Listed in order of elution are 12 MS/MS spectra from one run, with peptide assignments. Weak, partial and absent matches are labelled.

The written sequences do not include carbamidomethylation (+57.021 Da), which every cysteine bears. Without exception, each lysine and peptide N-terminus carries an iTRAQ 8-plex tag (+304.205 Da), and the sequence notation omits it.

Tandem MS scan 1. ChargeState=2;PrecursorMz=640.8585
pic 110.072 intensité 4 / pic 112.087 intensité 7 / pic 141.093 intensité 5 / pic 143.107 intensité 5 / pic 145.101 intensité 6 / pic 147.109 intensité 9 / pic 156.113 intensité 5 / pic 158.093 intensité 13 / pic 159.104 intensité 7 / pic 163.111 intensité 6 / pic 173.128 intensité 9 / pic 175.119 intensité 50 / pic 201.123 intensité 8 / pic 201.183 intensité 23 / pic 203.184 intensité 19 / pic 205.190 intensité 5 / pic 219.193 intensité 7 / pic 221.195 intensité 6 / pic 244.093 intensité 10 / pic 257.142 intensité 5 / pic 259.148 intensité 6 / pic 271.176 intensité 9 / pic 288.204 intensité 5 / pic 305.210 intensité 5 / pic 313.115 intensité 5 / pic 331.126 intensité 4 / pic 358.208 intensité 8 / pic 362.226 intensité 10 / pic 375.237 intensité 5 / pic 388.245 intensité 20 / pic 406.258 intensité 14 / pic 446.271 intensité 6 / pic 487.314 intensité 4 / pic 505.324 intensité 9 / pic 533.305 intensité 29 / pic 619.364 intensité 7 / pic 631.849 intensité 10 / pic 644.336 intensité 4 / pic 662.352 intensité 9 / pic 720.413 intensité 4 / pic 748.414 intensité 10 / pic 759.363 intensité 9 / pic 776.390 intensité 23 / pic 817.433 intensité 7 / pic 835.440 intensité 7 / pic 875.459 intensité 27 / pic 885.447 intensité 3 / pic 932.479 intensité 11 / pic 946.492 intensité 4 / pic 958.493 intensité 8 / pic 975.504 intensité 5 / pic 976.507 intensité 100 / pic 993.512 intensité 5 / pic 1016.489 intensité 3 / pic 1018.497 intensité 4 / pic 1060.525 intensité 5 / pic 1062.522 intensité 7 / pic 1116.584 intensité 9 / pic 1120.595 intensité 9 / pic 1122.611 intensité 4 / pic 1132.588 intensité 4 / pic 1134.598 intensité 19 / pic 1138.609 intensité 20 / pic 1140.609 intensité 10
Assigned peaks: imm(R-NH3) = 112.09 | y1-NH3 = 158.09 | internal SL-CO = 173.13 | y1 = 175.12 | internal SL = 201.12 | internal NE = 244.09 | y2-NH3 = 271.18 | y2 = 288.20 | internal NES-H2O = 313.12 | internal NES = 331.13 | y3-NH3 = 358.21 | y3 = 375.24 | b1 = 406.26 | y4 = 446.27 | b2-H2O = 487.31 | b2 = 505.32 | y5 = 533.31 | b3 = 619.36 | precursor-H2O 2+ = 631.85 | y6-H2O = 644.34 | y6 = 662.35 | b4 = 748.41 | y7-NH3 = 759.36 | y7 = 776.39 | b5-H2O = 817.43 | b5 = 835.44 | y8 = 875.46 | b7-H2O = 975.50 | b7-NH3 = 976.51 | b7 = 993.51
Assignment: TVNESASLR - 0.99

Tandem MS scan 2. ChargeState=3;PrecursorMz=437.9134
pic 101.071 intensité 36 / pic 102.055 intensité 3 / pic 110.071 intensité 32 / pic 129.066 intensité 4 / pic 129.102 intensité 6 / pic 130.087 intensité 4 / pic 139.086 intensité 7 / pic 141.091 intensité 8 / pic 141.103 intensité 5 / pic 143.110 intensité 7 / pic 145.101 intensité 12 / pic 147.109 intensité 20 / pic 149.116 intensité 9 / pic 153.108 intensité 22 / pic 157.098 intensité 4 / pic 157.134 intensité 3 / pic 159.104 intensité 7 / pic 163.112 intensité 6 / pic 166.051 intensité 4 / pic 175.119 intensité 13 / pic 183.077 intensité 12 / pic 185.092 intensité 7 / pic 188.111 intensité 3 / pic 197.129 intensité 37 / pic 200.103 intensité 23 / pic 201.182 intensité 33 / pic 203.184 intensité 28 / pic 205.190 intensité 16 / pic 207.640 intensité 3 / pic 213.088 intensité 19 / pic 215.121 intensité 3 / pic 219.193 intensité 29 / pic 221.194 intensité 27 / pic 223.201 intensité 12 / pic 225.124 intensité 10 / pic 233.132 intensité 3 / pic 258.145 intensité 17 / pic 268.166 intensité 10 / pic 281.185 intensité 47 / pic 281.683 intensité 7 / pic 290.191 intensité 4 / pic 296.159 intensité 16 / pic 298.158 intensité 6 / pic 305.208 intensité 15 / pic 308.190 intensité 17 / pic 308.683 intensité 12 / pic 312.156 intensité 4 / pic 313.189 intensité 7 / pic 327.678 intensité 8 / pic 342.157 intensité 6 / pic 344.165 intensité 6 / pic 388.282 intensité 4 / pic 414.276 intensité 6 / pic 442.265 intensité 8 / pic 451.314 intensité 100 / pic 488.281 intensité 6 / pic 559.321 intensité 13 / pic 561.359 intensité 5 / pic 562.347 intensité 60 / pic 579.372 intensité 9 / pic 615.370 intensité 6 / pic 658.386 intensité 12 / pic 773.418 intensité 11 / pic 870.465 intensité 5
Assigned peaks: imm(E) = 102.06 | imm(H) = 110.07 | y1 = 175.12 | b3 2+ = 327.68 | a1 = 414.28 | b1 = 442.27 | y4 = 488.28 | y5 = 559.32 | y6 = 658.39 | y7 = 773.42 | y8 = 870.47
Assignment: HPDVAALER - 0.90

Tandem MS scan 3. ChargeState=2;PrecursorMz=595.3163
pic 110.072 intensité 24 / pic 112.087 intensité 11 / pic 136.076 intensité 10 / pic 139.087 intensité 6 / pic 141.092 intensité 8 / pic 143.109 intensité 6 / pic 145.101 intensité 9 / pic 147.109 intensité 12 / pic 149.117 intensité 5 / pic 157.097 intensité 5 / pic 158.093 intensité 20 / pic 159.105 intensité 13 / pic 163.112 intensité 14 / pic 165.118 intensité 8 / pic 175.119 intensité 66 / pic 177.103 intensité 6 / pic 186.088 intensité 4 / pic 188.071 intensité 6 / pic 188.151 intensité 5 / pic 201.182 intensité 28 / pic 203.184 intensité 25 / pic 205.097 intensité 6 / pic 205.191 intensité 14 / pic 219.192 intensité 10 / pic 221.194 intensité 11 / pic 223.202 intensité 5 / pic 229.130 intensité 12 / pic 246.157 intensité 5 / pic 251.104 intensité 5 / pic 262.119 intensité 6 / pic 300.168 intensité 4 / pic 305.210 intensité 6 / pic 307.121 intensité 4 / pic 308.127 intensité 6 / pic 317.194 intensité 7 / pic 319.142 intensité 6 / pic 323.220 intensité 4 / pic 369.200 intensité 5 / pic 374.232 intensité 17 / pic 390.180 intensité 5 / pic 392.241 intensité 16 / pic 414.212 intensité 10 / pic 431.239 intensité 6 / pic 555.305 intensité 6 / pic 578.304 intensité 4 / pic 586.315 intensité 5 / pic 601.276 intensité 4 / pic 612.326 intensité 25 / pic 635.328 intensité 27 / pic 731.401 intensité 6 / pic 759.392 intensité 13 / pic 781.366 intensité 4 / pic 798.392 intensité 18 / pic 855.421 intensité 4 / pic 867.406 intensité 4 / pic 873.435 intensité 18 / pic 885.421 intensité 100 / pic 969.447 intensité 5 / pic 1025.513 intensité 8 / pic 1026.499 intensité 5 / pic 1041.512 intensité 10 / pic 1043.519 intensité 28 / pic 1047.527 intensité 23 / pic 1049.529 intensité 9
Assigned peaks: imm(R-NH3) = 112.09 | imm(Y) = 136.08 | y1-NH3 = 158.09 | y1 = 175.12 | y2-NH3 = 229.13 | y2 = 246.16 | y3-NH3 = 300.17 | y3 = 317.19 | internal GFN = 319.14 | internal GFNA = 390.18 | b1 = 392.24 | y4-NH3 = 414.21 | y4 = 431.24 | b2 = 555.31 | y5 = 578.30 | precursor-H2O 2+ = 586.32 | b3 = 612.33 | y6 = 635.33 | a4 = 731.40 | b4 = 759.39 | y7-NH3 = 781.37 | y7 = 798.39 | b5-H2O = 855.42 | b5 = 873.44
Assignment: SYGFNAAR - 0.99

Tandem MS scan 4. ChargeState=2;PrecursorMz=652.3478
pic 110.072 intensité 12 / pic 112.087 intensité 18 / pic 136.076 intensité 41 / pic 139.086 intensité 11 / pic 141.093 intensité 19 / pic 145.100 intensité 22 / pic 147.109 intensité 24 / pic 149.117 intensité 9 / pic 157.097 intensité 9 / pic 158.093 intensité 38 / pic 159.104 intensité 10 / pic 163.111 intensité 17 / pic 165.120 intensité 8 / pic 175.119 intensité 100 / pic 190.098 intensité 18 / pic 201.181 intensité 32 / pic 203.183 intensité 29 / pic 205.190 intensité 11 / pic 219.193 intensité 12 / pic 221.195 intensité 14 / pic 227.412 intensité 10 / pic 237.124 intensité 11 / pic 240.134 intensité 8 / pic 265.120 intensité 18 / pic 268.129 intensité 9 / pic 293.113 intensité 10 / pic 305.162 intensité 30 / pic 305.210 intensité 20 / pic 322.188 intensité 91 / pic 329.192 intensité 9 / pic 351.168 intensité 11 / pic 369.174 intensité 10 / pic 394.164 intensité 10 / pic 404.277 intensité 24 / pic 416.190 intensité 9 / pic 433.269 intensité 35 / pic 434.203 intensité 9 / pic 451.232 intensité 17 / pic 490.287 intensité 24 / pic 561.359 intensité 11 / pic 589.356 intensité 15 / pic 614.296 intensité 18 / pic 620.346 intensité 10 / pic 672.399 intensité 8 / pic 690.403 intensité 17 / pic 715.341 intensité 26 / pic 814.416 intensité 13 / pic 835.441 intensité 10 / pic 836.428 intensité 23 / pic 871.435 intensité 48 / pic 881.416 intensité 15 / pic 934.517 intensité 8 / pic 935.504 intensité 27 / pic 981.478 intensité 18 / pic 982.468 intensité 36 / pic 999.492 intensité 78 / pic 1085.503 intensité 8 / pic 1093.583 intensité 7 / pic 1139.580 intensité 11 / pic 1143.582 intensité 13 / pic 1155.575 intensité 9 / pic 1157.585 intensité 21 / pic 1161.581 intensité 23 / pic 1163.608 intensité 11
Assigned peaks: imm(R-NH3) = 112.09 | imm(Y) = 136.08 | internal GV = 157.10 | y1-NH3 = 158.09 | y1 = 175.12 | internal TY-CO = 237.12 | internal TY = 265.12 | internal YE = 293.11 | y2-NH3 = 305.16 | y2 = 322.19 | internal TYE = 394.16 | b1 = 433.27 | y3-NH3 = 434.20 | y3 = 451.23 | b2 = 490.29 | a3 = 561.36 | b3 = 589.36 | y4 = 614.30 | b4-H2O = 672.40 | b4 = 690.40 | y5 = 715.34 | y6 = 814.42 | y7 = 871.44
Assignment: QGVTYEFR - 0.99

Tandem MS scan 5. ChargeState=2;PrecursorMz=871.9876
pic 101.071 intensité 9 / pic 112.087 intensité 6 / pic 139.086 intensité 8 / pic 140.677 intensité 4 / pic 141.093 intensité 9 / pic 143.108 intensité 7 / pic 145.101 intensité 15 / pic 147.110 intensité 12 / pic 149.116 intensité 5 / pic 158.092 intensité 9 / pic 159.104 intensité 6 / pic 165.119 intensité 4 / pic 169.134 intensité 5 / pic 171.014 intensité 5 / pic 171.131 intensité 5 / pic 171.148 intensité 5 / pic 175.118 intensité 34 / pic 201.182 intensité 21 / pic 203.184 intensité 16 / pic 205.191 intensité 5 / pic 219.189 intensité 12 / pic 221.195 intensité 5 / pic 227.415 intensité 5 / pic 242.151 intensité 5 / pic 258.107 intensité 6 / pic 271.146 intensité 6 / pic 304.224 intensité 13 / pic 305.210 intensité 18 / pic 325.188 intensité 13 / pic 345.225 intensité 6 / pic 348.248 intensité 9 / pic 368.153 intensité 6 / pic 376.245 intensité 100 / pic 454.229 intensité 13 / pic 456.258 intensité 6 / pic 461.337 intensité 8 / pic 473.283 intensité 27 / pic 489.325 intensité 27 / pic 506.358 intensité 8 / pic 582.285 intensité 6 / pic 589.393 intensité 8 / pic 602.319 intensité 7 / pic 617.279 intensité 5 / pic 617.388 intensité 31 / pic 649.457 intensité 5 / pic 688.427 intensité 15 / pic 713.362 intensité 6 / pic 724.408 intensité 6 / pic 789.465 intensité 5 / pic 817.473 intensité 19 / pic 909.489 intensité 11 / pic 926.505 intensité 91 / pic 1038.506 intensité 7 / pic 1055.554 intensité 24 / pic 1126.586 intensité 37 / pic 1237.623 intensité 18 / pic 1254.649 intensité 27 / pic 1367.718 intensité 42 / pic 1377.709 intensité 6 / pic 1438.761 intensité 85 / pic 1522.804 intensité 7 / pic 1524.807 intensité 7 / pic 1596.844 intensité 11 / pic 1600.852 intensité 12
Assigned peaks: imm(Q) = 101.07 | imm(R-NH3) = 112.09 | y1-NH3 = 158.09 | y1 = 175.12 | internal LQ = 242.15 | internal QE = 258.11 | cleaved tag = 305.21 | internal PVQ = 325.19 | y3 = 345.23 | a1 = 348.25 | b1 = 376.25 | internal EPVQ = 454.23 | y4-NH3 = 456.26 | a2 = 461.34 | y4 = 473.28 | b2 = 489.33 | internal PVQEQ = 582.29 | a3 = 589.39 | y5 = 602.32 | b3 = 617.39 | b4 = 688.43 | y6-NH3 = 713.36 | b5 = 817.47 | y8-NH3 = 909.49 | y8 = 926.51 | y9-NH3 = 1038.51 | y9 = 1055.55 | y10 = 1126.59 | y11-NH3 = 1237.62 | y11 = 1254.65 | y12 = 1367.72 | b11-NH3 = 1438.76
Assignment: ALQAEPVQEQGLR - 0.99

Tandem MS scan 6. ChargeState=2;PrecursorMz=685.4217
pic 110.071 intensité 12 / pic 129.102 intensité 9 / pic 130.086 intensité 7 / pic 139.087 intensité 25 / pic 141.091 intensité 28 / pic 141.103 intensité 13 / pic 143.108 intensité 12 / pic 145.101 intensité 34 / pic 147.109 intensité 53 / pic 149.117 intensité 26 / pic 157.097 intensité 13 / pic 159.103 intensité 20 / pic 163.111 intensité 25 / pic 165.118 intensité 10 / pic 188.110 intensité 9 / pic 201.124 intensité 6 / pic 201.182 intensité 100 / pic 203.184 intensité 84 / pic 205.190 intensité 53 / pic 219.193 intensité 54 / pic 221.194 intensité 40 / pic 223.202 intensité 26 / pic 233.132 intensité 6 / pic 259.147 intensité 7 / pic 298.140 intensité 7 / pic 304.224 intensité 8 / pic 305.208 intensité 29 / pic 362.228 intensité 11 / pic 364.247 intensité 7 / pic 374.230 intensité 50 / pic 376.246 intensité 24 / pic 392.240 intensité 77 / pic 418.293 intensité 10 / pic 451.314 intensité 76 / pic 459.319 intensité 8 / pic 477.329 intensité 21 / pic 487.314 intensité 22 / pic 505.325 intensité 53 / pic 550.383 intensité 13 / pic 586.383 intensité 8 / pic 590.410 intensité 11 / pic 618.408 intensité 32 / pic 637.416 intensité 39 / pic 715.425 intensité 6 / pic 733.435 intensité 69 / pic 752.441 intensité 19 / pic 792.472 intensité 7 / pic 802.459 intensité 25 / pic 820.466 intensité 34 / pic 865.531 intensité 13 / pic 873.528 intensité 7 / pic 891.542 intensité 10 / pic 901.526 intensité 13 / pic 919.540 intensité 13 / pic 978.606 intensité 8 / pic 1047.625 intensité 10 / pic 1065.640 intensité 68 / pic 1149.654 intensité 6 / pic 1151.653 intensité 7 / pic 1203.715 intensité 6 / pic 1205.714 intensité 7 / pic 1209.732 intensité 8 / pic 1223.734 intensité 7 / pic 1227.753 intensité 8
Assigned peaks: cleaved tag = 305.21 | a1 = 364.25 | b1 = 392.24 | y1 = 451.31 | a2 = 477.33 | b2-H2O = 487.31 | b2 = 505.33 | y2 = 550.38 | a3 = 590.41 | b3 = 618.41 | y3 = 637.42 | b4-H2O = 715.43 | b4 = 733.44 | y4 = 752.44 | a5 = 792.47 | b5-H2O = 802.46 | b5 = 820.47 | y5 = 865.53 | a6 = 891.54 | b6-H2O = 901.53 | b6 = 919.54 | y6 = 978.61
Assignment: SLLDSVK - 0.85

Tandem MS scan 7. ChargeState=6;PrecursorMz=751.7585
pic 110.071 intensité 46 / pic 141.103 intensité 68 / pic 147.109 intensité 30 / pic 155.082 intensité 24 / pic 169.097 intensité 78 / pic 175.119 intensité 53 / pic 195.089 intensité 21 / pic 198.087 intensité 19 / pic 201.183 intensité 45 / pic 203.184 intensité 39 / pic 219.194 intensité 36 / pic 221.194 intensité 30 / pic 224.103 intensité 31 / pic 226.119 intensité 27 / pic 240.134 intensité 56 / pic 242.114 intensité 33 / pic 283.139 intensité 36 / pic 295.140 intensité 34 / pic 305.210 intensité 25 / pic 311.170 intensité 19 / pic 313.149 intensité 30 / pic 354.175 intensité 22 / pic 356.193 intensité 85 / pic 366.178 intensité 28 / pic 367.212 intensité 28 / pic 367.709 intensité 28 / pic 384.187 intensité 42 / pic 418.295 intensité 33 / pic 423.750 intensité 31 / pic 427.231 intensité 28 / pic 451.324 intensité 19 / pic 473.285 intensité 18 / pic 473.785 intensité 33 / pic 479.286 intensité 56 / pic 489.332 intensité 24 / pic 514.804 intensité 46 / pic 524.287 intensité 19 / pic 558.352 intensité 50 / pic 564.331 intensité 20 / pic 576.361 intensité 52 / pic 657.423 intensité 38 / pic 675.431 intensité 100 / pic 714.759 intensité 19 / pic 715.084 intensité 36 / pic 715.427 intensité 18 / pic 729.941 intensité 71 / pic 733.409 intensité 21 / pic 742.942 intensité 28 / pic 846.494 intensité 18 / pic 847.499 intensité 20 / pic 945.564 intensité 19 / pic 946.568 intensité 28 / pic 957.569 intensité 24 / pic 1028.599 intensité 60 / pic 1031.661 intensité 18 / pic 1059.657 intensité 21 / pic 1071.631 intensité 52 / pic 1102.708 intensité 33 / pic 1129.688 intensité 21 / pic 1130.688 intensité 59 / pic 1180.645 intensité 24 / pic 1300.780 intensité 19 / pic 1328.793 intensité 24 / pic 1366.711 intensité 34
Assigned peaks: internal PGS-H2O = 224.10 | internal PAG = 226.12 | internal AAP = 240.13 | internal PGS = 242.11 | internal PAGG = 283.14 | cleaved tag = 305.21 | internal AAPA = 311.17 | internal APGS = 313.15 | internal PAGGA = 354.18 | internal PGSAA = 384.19 | b1 = 418.30 | y1 = 451.32 | b2 = 489.33 | b3-H2O = 558.35 | b3 = 576.36 | b4-H2O = 657.42 | b4 = 675.43 | y11 3+ = 714.76 | b8 = 957.57 | b9 = 1028.60 | y11 2+ = 1071.63
Assignment: LASVPAGGAVAVSAAPGSAAPAAGSAPAAAEEKKEEK - 0.60

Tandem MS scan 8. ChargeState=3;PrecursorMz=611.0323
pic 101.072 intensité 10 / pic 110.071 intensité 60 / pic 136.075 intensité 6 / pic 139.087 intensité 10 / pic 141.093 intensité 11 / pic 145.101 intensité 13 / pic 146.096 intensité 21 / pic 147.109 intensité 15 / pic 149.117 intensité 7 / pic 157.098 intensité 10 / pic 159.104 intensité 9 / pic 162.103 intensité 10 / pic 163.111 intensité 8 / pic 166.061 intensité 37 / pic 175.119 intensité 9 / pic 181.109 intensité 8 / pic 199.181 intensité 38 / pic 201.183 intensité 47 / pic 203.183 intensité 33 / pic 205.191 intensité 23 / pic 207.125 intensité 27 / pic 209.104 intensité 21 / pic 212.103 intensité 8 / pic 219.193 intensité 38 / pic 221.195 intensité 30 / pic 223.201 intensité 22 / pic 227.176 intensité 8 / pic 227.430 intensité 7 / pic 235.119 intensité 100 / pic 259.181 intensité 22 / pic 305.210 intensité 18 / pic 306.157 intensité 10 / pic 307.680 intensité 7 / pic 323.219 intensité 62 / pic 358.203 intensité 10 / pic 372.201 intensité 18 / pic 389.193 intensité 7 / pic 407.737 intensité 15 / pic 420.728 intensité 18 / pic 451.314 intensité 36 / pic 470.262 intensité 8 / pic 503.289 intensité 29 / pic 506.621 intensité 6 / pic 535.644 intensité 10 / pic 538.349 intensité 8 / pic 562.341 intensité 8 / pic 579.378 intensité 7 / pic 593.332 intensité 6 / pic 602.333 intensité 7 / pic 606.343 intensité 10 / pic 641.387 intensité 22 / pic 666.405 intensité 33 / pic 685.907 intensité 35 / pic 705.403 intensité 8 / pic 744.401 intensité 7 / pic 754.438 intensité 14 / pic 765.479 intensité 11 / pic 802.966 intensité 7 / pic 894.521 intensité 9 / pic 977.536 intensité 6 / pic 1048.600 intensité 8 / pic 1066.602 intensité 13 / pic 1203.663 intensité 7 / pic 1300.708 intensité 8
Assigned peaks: imm(Q) = 101.07 | imm(H) = 110.07 | cleaved tag = 305.21 | y1 = 451.31 | y2-NH3 = 562.34 | y2 = 579.38 | y8-H2O 2+ = 593.33 | y8 2+ = 602.33 | y3 = 666.41 | b4 = 765.48 | y5 = 894.52 | y6-H2O = 977.54 | b7-H2O = 1048.60 | b7 = 1066.60 | y8 = 1203.66 | y9 = 1300.71
Assignment: LLPHATEVSQK - 0.99

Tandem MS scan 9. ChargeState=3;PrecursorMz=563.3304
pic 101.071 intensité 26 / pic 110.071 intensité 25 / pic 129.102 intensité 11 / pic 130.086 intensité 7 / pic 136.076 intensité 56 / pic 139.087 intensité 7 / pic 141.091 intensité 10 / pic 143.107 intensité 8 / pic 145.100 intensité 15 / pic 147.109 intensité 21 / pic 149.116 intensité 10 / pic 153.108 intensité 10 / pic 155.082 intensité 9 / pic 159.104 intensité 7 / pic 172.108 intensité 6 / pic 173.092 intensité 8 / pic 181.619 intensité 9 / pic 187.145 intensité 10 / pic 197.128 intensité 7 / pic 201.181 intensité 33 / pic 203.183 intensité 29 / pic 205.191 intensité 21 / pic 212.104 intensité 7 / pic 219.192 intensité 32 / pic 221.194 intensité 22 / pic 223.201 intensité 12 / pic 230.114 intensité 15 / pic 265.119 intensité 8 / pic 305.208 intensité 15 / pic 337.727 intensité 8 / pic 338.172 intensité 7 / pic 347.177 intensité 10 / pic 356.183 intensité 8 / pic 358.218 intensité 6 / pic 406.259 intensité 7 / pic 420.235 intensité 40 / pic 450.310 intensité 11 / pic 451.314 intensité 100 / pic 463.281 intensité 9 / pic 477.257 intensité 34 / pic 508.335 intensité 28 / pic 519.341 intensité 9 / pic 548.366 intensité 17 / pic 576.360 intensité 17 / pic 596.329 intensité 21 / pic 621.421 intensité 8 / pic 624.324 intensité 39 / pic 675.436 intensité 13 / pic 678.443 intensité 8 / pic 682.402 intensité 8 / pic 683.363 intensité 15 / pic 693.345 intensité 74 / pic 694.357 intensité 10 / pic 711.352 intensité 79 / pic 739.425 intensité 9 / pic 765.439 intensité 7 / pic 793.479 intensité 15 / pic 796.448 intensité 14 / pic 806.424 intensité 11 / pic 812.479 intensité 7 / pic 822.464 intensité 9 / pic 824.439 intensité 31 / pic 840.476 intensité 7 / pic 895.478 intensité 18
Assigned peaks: imm(Q) = 101.07 | cleaved tag = 305.21 | b1 = 420.24 | y1 = 451.31 | b2 = 477.26 | a3 = 596.33 | b3 = 624.32 | a4 = 683.36 | b4-H2O = 693.35 | b4 = 711.35 | a5 = 796.45 | b5-H2O = 806.42 | b5 = 824.44 | b6 = 895.48
Assignment: DGFSLATQLK - 0.99

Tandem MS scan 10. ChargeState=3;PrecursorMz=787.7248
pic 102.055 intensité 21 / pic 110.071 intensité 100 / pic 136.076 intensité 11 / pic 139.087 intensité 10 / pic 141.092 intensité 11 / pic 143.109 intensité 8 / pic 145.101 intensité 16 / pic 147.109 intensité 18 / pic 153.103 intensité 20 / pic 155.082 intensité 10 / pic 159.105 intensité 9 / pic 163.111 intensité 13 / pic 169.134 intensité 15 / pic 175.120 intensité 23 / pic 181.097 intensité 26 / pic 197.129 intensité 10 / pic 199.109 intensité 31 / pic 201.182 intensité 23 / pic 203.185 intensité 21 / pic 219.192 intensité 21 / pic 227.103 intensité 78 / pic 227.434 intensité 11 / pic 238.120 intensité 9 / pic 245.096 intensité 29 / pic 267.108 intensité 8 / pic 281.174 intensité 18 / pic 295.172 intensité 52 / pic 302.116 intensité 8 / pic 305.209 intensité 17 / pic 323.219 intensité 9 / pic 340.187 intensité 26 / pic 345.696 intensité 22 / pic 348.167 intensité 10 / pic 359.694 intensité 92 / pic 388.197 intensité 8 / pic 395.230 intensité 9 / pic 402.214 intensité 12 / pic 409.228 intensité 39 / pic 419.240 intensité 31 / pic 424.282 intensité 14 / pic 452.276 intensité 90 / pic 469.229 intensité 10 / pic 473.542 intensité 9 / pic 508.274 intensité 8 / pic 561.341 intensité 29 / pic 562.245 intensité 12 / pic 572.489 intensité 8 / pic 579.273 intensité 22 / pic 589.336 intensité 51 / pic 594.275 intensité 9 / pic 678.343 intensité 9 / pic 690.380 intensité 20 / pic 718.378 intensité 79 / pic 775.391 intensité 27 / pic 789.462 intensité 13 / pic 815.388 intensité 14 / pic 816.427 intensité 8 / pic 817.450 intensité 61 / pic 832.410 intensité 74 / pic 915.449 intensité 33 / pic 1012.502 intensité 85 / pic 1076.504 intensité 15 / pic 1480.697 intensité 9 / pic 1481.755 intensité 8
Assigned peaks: imm(E) = 102.06 | imm(H) = 110.07 | internal GP = 155.08 | internal VP-CO = 169.13 | y1 = 175.12 | internal VP = 197.13 | internal PE-CO = 199.11 | internal PE = 227.10 | internal PM[Oxidation] = 245.10 | internal HE = 267.11 | b2 2+ = 295.17 | internal PM[Oxidation]G = 302.12 | cleaved tag = 305.21 | internal PEL = 340.19 | b3 2+ = 359.69 | y6 2+ = 388.20 | y3-NH3 = 402.21 | b4 2+ = 409.23 | y3 = 419.24 | a1 = 424.28 | b1 = 452.28 | internal PELE = 469.23 | a2 = 561.34 | y4-NH3 = 562.25 | y4 = 579.27 | b2 = 589.34 | y10-H2O 2+ = 594.28 | y5 = 678.34 | a3 = 690.38 | b3 = 718.38 | y6 = 775.39 | y7-NH3 = 815.39 | b4 = 817.45 | y7 = 832.41 | y8-CH4SO = 915.45 | y9-CH4SO = 1012.50 | y9 = 1076.50
Assignment: FHEVPELEPM[Oxidation]GPVCPFR - 0.99

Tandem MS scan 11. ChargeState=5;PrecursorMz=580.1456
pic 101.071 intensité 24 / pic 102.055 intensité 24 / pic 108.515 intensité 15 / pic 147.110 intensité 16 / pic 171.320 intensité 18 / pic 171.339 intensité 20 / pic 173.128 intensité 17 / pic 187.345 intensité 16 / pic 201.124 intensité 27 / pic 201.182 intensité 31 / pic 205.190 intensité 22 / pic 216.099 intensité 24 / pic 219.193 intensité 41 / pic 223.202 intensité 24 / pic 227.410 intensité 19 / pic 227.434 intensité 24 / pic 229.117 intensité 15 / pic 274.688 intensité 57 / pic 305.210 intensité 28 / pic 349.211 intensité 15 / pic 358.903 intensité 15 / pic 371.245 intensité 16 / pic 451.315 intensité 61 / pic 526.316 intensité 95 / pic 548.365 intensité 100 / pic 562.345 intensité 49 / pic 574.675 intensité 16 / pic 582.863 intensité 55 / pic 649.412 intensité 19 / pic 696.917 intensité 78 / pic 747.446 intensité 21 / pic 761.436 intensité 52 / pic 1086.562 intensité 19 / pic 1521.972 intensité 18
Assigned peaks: imm(Q) = 101.07 | imm(E) = 102.06 | internal LD = 229.12 | y2 2+ = 274.69 | cleaved tag = 305.21 | y1 = 451.32 | b4 2+ = 526.32 | y2 = 548.37 | b5 2+ = 582.86 | y3 = 649.41 | b7 2+ = 696.92 | b8 2+ = 761.44
Assignment: AKNEILDEVISLSQVTPK - 0.90

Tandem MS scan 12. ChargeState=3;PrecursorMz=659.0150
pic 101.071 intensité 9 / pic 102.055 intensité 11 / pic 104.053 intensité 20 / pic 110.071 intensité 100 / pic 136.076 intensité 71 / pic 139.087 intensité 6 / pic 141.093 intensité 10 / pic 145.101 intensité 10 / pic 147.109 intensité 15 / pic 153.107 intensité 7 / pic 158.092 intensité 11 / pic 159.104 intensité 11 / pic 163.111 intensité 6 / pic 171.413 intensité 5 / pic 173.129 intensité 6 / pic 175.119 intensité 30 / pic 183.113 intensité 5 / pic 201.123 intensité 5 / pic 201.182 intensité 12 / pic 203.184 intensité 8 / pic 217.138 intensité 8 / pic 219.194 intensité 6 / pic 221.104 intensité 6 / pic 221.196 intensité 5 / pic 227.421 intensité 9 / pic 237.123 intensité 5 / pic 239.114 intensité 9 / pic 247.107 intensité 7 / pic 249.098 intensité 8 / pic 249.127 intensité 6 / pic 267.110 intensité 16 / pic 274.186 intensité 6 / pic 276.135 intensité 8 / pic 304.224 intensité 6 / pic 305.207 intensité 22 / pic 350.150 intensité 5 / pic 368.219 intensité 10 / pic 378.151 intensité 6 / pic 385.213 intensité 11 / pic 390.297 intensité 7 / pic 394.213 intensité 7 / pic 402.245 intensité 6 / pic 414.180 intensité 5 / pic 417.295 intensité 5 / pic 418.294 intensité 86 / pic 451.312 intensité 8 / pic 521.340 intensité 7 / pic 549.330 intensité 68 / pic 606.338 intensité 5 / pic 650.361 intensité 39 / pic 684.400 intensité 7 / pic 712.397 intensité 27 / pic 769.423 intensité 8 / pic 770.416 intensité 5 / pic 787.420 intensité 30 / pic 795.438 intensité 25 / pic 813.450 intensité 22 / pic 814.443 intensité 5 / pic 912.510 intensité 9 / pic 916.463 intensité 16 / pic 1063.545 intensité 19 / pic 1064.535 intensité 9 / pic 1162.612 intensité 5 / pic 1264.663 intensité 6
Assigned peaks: imm(Q) = 101.07 | imm(E) = 102.06 | imm(M) = 104.05 | imm(H) = 110.07 | imm(Y) = 136.08 | y1-NH3 = 158.09 | internal TV-CO = 173.13 | y1 = 175.12 | internal TV-H2O = 183.11 | internal TV = 201.12 | internal HT-H2O = 221.10 | internal HT = 239.11 | internal EH-H2O = 249.10 | internal EH = 267.11 | y2 = 274.19 | internal FQ = 276.14 | y3-NH3 = 385.21 | a1 = 390.30 | y6 2+ = 394.21 | y3 = 402.25 | internal FEH = 414.18 | b1 = 418.29 | a2 = 521.34 | b2 = 549.33 | y5 = 650.36 | a3 = 684.40 | b3 = 712.40 | y6-H2O = 769.42 | y6 = 787.42 | b4-H2O = 795.44 | b4 = 813.45 | b5 = 912.51 | y7 = 916.46 | y8 = 1063.55 | y9 = 1162.61
Assignment: IMYTVFEHTFQVR - 0.99

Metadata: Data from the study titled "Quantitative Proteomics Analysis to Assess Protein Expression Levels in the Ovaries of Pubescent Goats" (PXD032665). The material is from Capra hircus. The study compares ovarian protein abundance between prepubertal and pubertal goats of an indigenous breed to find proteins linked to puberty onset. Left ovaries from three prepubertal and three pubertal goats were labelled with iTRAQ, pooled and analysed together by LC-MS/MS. Recorded for this sample: strain: Anhui white goat; material: ovary; itraq mix: prepubertal and pubertal ovaries. Peptides were generated by digestion with trypsin. Data acquired on Q Exactive HF.